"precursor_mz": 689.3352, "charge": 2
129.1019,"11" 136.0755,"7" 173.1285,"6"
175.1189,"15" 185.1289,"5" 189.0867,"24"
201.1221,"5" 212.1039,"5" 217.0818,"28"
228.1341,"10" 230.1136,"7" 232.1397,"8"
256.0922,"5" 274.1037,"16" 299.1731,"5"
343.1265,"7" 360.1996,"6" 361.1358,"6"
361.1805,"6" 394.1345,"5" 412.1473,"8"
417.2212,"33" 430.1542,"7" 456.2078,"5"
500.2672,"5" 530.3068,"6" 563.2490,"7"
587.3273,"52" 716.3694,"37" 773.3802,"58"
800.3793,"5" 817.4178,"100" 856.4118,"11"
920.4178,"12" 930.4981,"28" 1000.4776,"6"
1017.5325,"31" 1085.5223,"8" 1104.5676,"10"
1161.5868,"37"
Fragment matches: nothing assigned
Possible identities: no reliable match
Precursor neutral mass: 1376.656 Da

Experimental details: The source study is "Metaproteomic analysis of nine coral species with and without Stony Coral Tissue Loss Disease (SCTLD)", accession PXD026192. Recorded for this sample: organism: Pseudodiploria strigosa; material: coral nubbin (tissue with skeleton). enzyme=trypsin. Acquired on Orbitrap Fusion Lumos.